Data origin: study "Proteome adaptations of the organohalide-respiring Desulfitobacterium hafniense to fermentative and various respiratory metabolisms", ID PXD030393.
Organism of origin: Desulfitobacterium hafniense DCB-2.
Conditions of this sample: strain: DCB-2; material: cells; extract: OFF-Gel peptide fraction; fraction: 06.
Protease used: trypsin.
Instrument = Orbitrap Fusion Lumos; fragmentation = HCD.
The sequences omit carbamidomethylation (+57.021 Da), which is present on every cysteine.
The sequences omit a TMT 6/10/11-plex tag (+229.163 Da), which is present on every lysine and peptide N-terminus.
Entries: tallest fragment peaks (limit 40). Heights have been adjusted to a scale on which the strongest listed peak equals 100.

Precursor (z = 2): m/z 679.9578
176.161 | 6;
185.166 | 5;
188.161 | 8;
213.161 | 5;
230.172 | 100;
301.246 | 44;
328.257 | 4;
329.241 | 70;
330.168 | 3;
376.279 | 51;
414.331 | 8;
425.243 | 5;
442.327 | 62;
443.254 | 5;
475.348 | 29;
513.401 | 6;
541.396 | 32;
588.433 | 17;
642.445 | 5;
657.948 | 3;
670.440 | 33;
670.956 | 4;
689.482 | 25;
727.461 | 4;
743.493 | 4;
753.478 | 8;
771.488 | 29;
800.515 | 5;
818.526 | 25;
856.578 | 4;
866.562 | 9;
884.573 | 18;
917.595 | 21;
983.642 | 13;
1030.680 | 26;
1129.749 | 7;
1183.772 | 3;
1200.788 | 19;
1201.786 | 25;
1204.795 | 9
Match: VLVETLVK
Estimated confidence: confident
Modified residues: only the fixed ones
Molecular formula: C58[13C]8H117N11[15N]2O16
Monoisotopic mass: 1357.8950 Da
Mass error: +4.4 ppm
Backbone bonds with an ion: 7 of 7
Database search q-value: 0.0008
Protein: Large ribosomal subunit protein uL1 (rplA, B8G1V1)
Protein positions: 191-198
Taxon: Desulfitobacterium hafniense
Annotated peaks:
176.161 | 6 unassigned;
185.166 | 5 int(LV-CO);
188.161 | 8 unassigned;
213.161 | 5 int(LV);
230.172 | 100 intact tag;
301.246 | 44 a1;
328.257 | 4 unassigned;
329.241 | 70 b1;
330.168 | 3 int(VET);
376.279 | 51 y1;
414.331 | 8 a2;
425.243 | 5 unassigned;
442.327 | 62 b2;
443.254 | 5 int(LVET);
475.348 | 29 y2;
513.401 | 6 a3;
541.396 | 32 b3;
588.433 | 17 y3;
642.445 | 5 a4;
657.948 | 3 unassigned;
670.440 | 33 b4;
670.956 | 4 parent-H2O^2;
689.482 | 25 y4;
727.461 | 4 unassigned;
743.493 | 4 a5;
753.478 | 8 b5-H2O;
771.488 | 29 b5;
800.515 | 5 y5-H2O;
818.526 | 25 y5;
856.578 | 4 a6;
866.562 | 9 b6-H2O;
884.573 | 18 b6;
917.595 | 21 y6;
983.642 | 13 b7;
1030.680 | 26 y7;
1129.749 | 7 unassigned;
1183.772 | 3 unassigned;
1200.788 | 19 unassigned;
1201.786 | 25 unassigned;
1204.795 | 9 unassigned